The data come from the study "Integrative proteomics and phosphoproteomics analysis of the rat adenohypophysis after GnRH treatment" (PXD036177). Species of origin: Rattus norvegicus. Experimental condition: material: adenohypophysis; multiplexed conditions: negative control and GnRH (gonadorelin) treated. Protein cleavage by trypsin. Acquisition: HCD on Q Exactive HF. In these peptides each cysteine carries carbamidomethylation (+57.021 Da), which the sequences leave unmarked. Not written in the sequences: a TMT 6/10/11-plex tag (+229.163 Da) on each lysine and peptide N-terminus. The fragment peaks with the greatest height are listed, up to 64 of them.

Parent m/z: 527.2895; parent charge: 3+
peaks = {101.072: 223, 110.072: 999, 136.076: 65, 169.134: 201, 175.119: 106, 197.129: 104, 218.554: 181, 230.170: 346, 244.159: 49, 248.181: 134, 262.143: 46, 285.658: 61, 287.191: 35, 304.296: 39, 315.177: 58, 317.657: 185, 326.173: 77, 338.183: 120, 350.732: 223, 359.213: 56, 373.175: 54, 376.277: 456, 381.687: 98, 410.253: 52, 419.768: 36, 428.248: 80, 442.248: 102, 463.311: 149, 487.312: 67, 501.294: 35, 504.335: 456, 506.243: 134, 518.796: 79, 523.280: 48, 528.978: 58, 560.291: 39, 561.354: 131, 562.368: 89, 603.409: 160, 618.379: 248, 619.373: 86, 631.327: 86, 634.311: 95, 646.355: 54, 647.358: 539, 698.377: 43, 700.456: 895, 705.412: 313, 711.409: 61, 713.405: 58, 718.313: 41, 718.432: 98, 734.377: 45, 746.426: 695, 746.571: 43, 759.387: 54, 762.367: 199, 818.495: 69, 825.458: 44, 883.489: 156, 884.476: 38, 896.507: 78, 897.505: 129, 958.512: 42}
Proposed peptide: EM[Oxidation]QQLSGGQK
Assignment confidence: 99%
Elemental formula: C60[13C]8H116N16[15N]2O22S
Calculated monoisotopic mass: 1578.8441 Da
Bonds covered: 8 of 9
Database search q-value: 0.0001
Taxon: Rattus norvegicus
Observed mass: 1578.847 Da
Order taken from the database: M2-Q3
Ions assigned:
y(1) 376.277
y(2) 504.335
tag ion 230.170
y(5) 705.412
y(4) 618.379
immonium Q 101.072
b(4) 762.367
y(3) 561.354
b(2)-CH4SO 442.248
b(3) 634.311
y(6) 818.495
y(2)-NH3 487.312
b(1) 359.213
y(2)-NH3++ 244.159
a(4) 734.377